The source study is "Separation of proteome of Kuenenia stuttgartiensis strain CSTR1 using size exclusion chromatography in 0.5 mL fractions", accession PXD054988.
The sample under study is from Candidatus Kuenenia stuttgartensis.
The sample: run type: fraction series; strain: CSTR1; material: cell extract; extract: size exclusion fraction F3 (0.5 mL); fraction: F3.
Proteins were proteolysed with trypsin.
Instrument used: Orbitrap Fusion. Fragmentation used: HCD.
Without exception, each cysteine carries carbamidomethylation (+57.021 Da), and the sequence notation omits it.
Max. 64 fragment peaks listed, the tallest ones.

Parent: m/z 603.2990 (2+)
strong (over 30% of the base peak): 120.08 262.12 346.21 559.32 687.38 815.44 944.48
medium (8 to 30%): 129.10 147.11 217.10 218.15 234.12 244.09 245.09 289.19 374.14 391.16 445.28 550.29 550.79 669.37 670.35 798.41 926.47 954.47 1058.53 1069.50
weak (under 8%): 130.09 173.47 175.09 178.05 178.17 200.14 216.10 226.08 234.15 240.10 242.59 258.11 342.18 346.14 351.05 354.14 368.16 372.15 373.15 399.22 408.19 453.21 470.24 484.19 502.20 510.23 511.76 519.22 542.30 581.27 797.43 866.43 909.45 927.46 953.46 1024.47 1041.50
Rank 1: FNEQQNVGAAK 99%
Mods: none
Chemical formula: C51H80N16O18
Explained intensity: 78%
Bond coverage: 10 of 10
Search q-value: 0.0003
Precursor neutral mass: 1204.583 Da
Order not fixed by the main ion series: none
Annotation: immonium F 120.08, y1-H2O 129.10, y1-NH3 130.09, y1 147.11, y2-H2O 200.14, internal NE-CO 216.10, y2 218.15, internal NE-H2O 226.08, a2 234.12, internal EQ-H2O 240.10, internal NE 244.09, b2-NH3 245.09, internal EQ 258.11, b2 262.12, y3 289.19, internal QNV 342.18, y4 346.21, internal NEQ-H2O 354.14, internal NEQ 372.15, b3-H2O 373.15, b3-NH3 374.14, b3 391.16, y5 445.28, internal QQNV 470.24, b4-NH3 502.20, b4 519.22, y6-NH3 542.30, y6 559.32, y7-NH3 670.35, y7 687.38, y8-NH3 798.41, y8 815.44, y9-H2O 926.47, y9-NH3 927.46, y9 944.48, y10-NH3 1041.50, y10 1058.53